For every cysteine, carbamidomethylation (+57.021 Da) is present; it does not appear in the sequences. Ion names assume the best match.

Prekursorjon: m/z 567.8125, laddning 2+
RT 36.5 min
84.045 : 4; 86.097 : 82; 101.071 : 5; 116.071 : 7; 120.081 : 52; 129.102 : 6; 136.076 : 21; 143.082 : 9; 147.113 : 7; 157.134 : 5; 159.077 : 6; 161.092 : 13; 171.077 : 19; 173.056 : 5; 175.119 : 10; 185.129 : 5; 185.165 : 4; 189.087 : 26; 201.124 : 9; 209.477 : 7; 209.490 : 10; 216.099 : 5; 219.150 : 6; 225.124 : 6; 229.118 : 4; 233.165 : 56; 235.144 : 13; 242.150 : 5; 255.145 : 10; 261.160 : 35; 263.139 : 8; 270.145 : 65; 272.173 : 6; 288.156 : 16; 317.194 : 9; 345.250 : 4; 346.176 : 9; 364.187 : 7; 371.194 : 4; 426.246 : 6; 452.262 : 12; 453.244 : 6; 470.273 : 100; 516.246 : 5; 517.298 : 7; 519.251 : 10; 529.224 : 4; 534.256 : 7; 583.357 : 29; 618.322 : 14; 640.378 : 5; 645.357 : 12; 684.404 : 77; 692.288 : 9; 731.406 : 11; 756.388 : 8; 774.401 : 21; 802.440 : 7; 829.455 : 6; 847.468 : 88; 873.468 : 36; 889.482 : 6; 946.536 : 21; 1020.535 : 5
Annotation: 175.119: y1, 272.173: y2, 470.273: y4, 583.357: y5, 684.404: y6, 847.468: y7, 946.536: y8, 189.087: b2, 288.156: b3, 255.145: y2-NH3, 452.262: y4-H2O, 453.244: y4-NH3, 829.455: y7-H2O, 171.077: b2-H2O, 270.145: b3-H2O, 534.256: b5-H2O, 161.092: a2, 201.124: internal TV, 235.144: internal VY-CO, 263.139: internal VY, 346.176: internal TVY-H2O, 364.187: internal TVY, 86.097: L/I immonium, 136.076: Y immonium
Possible identities:
1. STVYTIPTPR	99%
Modifications: none | Chemical formula: C51H83N13O16 | Theoretical neutral mass: 1133.6081 Da | Precursor mass error: +2.1 ppm | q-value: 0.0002 | Protein match: Slr1508 protein (slr1508, P73948) | Organism: Synechocystis sp. | Order not fixed by the main ion series: S1-T2, P7-T8
Probably co-isolated: LFVEQGDVVK (2+), giving 147.113: y1, 261.160: b2, 345.250: y3, 517.298: y5, 645.357: y6, 774.401: y7, 873.468: y8, 1020.535: y9

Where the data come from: Species of origin: Synechocystis sp. PCC 6803 substr. GT-I. Sample details: strain: PCC 6803 substrain GT-I; material: cells; medium: BG-11; setting: turbidostat photobioreactor, artificial day-night light regime, 7% CO2. Proteins were digested with trypsin. Setup: Q Exactive HF, HCD.